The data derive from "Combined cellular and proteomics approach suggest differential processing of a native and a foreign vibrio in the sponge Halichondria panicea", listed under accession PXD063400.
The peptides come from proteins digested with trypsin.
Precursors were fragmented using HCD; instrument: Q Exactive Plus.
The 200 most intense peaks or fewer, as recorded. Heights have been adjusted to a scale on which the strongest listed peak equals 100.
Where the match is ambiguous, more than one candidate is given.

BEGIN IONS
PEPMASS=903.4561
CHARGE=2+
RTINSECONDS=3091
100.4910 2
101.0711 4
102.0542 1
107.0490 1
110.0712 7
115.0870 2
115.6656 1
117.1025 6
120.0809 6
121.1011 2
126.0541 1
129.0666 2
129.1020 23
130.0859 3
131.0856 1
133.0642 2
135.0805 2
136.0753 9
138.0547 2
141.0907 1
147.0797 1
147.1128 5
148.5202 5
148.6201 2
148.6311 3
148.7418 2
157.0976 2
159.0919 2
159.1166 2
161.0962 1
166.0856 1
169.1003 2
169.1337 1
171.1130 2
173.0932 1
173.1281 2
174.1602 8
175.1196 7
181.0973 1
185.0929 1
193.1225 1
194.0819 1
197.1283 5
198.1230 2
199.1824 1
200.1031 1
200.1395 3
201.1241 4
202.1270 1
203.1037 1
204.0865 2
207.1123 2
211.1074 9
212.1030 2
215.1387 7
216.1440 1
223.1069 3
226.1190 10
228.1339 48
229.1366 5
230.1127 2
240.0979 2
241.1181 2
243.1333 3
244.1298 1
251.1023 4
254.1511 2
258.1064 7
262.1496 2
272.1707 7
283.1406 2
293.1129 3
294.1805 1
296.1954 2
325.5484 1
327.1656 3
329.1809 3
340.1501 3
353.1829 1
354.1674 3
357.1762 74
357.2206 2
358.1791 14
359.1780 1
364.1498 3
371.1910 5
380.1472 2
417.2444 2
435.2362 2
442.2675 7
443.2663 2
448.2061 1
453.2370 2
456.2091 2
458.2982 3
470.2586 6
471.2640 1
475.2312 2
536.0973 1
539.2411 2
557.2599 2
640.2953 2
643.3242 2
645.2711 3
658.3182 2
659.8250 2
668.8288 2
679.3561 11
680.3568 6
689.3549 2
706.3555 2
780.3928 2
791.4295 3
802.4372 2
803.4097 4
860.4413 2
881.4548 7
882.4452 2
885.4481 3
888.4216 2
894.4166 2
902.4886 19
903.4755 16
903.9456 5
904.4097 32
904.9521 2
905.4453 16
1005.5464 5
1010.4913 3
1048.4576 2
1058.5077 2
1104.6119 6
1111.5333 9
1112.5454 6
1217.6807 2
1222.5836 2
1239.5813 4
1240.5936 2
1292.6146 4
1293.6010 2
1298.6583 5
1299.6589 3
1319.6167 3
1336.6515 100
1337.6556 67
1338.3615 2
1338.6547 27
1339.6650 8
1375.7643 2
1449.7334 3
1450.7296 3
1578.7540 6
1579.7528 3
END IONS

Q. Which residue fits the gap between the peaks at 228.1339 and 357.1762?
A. Observed difference: 129.0423. Matching residue: glutamate (E). Residue mass: 129.0426.

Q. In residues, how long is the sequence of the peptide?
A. Length: 15 residues.

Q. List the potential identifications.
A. VQEIPQTETTPFYPR
Probability correct: 0.99

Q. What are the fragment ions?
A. 101.0711 = imm Q, 102.0542 = imm E, 120.0809 = imm F, 136.0753 = imm Y, 175.1196 = y1, 185.0929 = internal TT-H2O, 198.1230 = internal PQ-CO, 200.1395 = a2, 203.1037 = internal TT, 211.1074 = b2-NH3, 212.1030 = internal QT-H2O, 215.1387 = internal EI-CO, 216.1440 = internal EI-CO M+1, 226.1190 = internal PQ, 228.1339 = b2, 229.1366 = b2 M+1, 230.1127 = internal QT, 240.0979 = internal QE-H2O, 243.1333 = internal EI, 258.1064 = internal QE, 272.1707 = y2, 327.1656 = internal PQT, 329.1809 = a3, 340.1501 = b3-NH3, 353.1829 = internal QEI-H2O, 357.1762 = b3, 358.1791 = b3 M+1, 371.1910 = internal QEI, 435.2362 = y3, 442.2675 = a4, 443.2663 = a4 M+1, 453.2370 = b4-NH3, 456.2091 = internal PQTE, 470.2586 = b4, 471.2640 = b4 M+1, 659.8250 = y11-H2O^2+, 668.8288 = y11^2+, 679.3561 = y5, 680.3568 = y5 M+1, 780.3928 = y6, 881.4548 = y7, 1010.4913 = y8, 1111.5333 = y9, 1112.5454 = y9 M+1, 1222.5836 = y10-NH3, 1239.5813 = y10, 1240.5936 = y10 M+1, 1319.6167 = y11-NH3, 1336.6515 = y11, 1337.6556 = y11 M+1, 1338.6547 = y11 M+2, 1339.6650 = y11 M+3, 1449.7334 = y12, 1450.7296 = y12 M+1, 1578.7540 = y13, 1579.7528 = y13 M+1

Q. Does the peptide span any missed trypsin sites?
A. Missed sites: 0.